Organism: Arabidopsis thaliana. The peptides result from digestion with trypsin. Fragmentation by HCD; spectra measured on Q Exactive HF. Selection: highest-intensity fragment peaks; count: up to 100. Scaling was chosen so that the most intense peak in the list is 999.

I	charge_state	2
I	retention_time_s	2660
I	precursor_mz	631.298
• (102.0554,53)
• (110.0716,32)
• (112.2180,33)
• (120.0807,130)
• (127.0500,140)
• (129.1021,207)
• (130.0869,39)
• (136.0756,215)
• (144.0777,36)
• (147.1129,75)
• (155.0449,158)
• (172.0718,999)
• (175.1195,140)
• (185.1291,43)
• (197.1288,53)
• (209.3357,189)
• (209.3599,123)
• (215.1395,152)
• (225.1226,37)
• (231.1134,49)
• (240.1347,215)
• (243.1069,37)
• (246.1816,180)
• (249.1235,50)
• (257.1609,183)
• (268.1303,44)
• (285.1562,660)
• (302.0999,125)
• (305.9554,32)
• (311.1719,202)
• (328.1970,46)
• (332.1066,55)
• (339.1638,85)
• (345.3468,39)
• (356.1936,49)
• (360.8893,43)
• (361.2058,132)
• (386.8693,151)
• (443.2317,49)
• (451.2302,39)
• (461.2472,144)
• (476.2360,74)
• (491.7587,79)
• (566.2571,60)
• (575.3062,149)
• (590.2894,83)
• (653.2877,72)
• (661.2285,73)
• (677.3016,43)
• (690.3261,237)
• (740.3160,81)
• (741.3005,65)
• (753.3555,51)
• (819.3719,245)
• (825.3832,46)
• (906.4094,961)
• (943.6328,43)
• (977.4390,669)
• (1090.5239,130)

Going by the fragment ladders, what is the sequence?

The neutral mass of the precursor (m/z 631.298, 2+) is 1260.581 Da.

y series, read from the C-terminus, starting from water plus a proton (19.018):
y1 147.1129: +128.0951 = K
y2 246.1816: +99.0687 = V
y3 361.2058: +115.0242 = D
y4 476.2360: +115.0302 = D
y5 575.3062: +99.0702 = V
y6 690.3261: +115.0199 = a mass that would fit D
y7 819.3719: +129.0458 = E
y8 906.4094: +87.0375 = S
y9 977.4390: +71.0296 = A
y10 1090.5239: +113.0849 = L/I
Subtract the last y ion from the whole peptide (MH+): 171.06 = a gap consistent with G + N

b series | from N-terminus | start H+ (1.007):
b2 172.0718: +171.0645 = a gap consistent with G + N
b3 285.1562: +113.0844 = L/I
b4 356.1936: +71.0374 = A
b5 443.2317: +87.0381 = S

Putting the steps together: {171.0645}LASE{115.0199}VDDVK. This is not a full sequence. L is written for L/I.

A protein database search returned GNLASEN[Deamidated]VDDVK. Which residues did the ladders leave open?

171.0645 Da is GN, whose residues add up to 171.064.
115.0199 Da is N[Deamidated], whose residues add up to 115.027.
The peptide's calculated mass is 1260.583 Da.

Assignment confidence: firm, 99%
Peak identities:
b2	172.0718
y8	906.4094
y9	977.4390
b3	285.1562
y7	819.3719
y6	690.3261
y1-H2O	129.1021
a3	257.1609
y2	246.1816
b2-NH3	155.0449
y5	575.3062
y3	361.2058
y10	1090.5239
b4-NH3	339.1638
y1	147.1129
y4	476.2360
internal-SEN[Deamidated]	332.1066
imm E	102.0554
b4	356.1936
b5	443.2317
a4	328.1970
b3-NH3	268.1303
internal-LA	185.1291
y1-NH3	130.0869
a2	144.0777